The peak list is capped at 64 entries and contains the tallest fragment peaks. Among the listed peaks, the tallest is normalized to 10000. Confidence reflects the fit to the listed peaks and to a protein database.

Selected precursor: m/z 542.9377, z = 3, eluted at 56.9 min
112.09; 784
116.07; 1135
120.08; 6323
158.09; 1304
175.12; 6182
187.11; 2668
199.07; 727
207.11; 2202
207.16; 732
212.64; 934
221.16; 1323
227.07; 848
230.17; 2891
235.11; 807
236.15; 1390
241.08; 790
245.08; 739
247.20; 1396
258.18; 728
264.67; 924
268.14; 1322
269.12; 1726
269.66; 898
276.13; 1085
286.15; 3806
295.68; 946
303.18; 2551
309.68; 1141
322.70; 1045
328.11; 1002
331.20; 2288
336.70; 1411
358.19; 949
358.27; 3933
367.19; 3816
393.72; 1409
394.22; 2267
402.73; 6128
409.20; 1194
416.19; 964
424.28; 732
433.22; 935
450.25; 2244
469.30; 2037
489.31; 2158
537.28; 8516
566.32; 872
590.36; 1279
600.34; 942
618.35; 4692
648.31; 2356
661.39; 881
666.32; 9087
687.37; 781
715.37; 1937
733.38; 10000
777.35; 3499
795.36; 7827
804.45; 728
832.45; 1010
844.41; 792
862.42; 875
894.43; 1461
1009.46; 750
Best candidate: [TMT6plex]-KMEDVEESFQR (prob. 0.65); else K[TMT6plex]MEDVEESFQR (prob. 0.35)
These differ only in where the modification sits.
Protein: Pyruvate carboxylase (Pcb, Q0E9E2)
Taxon: Drosophila melanogaster
Neutral mass: 1625.791 Da
Fragment ions under the best match:
imm. R-NH3: 112.09
imm. F: 120.08
y1-NH3: 158.09
y1: 175.12
internal SF-CO: 207.11
internal ED-H2O: 227.07
tag ion: 230.17
internal SF: 235.11
b2-H2O++: 236.15
internal ED: 245.08
internal FQ: 276.13
y2-NH3: 286.15
y2: 303.18
b3++: 309.68
b4-H2O++: 358.19
b1: 358.27
b4++: 367.19
y3-NH3: 433.22
y3: 450.25
b2: 489.31
y4: 537.28
a3: 590.36
b3-H2O: 600.34
b3: 618.35
y5-H2O: 648.31
y5: 666.32
b4-H2O: 715.37
b4: 733.38
y6-H2O: 777.35
y6: 795.36
a5: 804.45
b5: 832.45
y7: 894.43
y8: 1009.46

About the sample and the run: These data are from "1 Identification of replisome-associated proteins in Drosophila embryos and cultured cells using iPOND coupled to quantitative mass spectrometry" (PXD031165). Organism of origin: Drosophila melanogaster. Sample details: extract: iPOND streptavidin pull-down of EdU-labelled nascent chromatin; multiplexed conditions: EdU pulse and thymidine chase replicates. The digest was prepared with trypsin. Fragmentation = HCD.